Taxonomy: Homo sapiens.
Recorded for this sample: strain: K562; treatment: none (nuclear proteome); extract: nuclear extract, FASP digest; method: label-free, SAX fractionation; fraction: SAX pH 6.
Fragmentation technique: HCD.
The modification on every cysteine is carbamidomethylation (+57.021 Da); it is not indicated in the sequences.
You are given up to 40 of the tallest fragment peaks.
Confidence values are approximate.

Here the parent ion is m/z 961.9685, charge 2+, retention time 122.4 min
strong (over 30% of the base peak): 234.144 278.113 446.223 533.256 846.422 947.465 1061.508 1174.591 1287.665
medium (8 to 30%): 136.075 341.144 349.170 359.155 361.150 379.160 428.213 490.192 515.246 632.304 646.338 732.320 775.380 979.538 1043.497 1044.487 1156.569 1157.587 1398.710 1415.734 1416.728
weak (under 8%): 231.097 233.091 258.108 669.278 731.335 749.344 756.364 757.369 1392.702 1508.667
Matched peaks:
y2 +SK: 234.144
y3 +D: 349.170
y4 +P: 446.223
y5 +S: 533.256
y6 +I: 646.338
y7 +E: 775.380
y8 +A: 846.422
y9 +T: 947.465
y10 +N: 1061.508
y11 +L: 1174.591
y12 +L: 1287.665
y13 +Q: 1415.734
b2 +YN: 278.113
b3 +T: 379.160
b6 +EQL: 749.344
y4-18: 428.213
y5-18: 515.246
y7-18: 757.369
y10-18: 1043.497
y10-17: 1044.487
y13-17: 1398.710
b3-18: 361.150
b4-18: 490.192
b6-18: 731.335
b6-17: 732.320
TE internal: 231.097
EQ internal: 258.108
TEQ-18 internal: 341.144
TEQ internal: 359.155
imm Y: 136.075
y13+i: 1416.728
Best match: YNTEQLLNTAEISPDSK
Match probability: 99%
Modified residues: none; Molecular formula: C82H131N21O32; Theoretical neutral mass: 1921.9269 Da; Mass error: -2.3 ppm; Share of listed intensity explained: 91%; Protein match: TAF5-like RNA polymerase II p300/CBP-associated factor-associated factor 65 kDa subunit 5L (TAF5L, O75529); Position in protein: 265-281; Protein's organism: Homo sapiens; Observed mass: 1921.922 Da; Residues whose order the peaks leave open: Y1-N2, S16-K17